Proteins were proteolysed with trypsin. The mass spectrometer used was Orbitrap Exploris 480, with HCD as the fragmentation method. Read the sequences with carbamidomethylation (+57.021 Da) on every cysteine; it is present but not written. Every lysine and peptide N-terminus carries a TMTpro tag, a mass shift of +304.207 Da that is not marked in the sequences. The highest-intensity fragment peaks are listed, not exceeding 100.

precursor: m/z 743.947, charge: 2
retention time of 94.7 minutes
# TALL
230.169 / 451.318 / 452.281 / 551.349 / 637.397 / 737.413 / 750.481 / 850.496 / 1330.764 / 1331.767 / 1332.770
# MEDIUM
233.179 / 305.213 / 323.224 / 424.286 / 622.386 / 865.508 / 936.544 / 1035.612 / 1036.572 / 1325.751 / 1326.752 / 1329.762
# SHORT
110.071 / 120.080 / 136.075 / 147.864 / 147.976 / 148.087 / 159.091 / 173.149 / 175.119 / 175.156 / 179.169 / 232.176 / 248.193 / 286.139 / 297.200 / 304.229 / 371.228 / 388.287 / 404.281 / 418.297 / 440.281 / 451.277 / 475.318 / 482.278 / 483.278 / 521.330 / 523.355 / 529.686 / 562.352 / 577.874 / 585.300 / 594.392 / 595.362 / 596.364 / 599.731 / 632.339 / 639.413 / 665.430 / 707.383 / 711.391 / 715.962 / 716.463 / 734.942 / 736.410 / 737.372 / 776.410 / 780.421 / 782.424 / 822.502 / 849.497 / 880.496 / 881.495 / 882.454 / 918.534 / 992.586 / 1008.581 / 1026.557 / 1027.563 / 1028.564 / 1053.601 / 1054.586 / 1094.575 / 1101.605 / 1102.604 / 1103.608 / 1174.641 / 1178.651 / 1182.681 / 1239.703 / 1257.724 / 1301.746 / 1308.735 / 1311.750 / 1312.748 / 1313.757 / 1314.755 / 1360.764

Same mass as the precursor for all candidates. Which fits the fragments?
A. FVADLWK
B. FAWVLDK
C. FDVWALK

A
b and y ions matched to peaks: 12 for A, 4 for B and 4 for C.

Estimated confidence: very strong, 99%
Interpreted peaks: y1 451.318, y2 637.397, y3 750.481, y4 865.508, y5 936.544, y6 1035.612, b1 452.281, b2 551.349, b3 622.386, b4 737.413, b5 850.496, b6 1036.572, y5-H2O 918.534, a1 424.286, a2 523.355, a3 594.392, a5 822.502, a6 1008.581, precursor-H2O++ 734.942, internal VAD 286.139, immonium F 120.080, immonium W 159.091, intact tag 305.213